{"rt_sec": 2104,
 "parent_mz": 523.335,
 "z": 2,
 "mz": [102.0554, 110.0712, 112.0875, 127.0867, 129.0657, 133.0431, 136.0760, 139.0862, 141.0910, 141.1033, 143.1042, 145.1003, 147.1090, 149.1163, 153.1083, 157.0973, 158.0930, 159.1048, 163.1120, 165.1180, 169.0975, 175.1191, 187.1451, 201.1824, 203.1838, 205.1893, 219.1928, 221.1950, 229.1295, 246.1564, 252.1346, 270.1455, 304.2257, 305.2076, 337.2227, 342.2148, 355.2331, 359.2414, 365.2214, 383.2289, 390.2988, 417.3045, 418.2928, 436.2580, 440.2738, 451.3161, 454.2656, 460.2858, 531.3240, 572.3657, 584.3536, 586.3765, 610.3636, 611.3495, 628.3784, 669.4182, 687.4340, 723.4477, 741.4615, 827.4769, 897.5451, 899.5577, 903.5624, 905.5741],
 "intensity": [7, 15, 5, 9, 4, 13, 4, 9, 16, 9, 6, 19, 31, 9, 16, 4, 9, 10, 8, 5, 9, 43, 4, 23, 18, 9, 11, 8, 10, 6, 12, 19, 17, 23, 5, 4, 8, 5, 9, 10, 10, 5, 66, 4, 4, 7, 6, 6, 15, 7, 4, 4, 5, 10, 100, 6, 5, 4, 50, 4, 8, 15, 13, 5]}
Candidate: (itraq8)-LPATIAR, probability 99%
Chemical formula: C40[13C]7H84N13[15N]O12
Calculated monoisotopic mass: 1044.6598 Da
Backbone bonds with an ion: 6 of 6
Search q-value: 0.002
Precursor neutral mass: 1044.655 Da
Fragment annotation:
112.0875,imm R-NH3
158.0930,y1-NH3
175.1191,y1
229.1295,y2-NH3
246.1564,y2
252.1346,PAT-H2O internal
270.1455,PAT internal
342.2148,y3-NH3
359.2414,y3
383.2289,PATI internal
390.2988,a1
418.2928,b1
454.2656,PATIA internal
460.2858,y4
531.3240,y5
610.3636,y6-H2O
611.3495,y6-NH3
628.3784,y6
669.4182,b4-H2O
687.4340,b4

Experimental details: The specimen is from Capra hircus. The sample: strain: Anhui white goat; material: ovary; itraq mix: prepubertal and pubertal ovaries. Enzyme: trypsin. Analysis was carried out on Q Exactive HF.